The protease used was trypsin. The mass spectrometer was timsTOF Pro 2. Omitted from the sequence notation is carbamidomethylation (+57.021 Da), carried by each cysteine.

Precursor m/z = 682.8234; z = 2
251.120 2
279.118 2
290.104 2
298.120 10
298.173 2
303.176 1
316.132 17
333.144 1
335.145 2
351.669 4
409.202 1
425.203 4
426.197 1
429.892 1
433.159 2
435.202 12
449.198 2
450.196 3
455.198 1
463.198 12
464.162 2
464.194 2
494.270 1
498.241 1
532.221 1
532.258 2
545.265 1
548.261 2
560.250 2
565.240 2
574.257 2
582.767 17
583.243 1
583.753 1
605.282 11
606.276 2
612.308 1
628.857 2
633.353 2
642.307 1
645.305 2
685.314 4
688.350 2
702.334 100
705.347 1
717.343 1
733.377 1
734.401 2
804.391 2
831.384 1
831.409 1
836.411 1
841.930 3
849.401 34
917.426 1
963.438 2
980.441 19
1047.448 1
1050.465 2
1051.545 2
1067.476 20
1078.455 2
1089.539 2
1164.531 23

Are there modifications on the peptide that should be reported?
No, none to report.

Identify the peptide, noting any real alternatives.
SIPSMFPGVNCR
Chance of being right: 99%

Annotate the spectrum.
251.120 MF-CO internal; 279.118 MF internal; 298.120 PSM-H2O internal; 298.173 b3; 316.132 PSM internal; 335.145 y2; 351.669 y6++; 425.203 y7++; 449.198 y3; 463.198 PSMF internal; 498.241 b5-H2O; 548.261 y4; 560.250 PSMFP internal; 574.257 y10-NH3++; 582.767 y10++; 605.282 y5; 645.305 b6-H2O; 685.314 y6-NH3; 702.334 y6; 849.401 y7; 980.441 y8; 1067.476 y9; 1164.531 y10

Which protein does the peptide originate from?
Neutrophil collagenase (Mmp8, O70138), residues 412 to 423.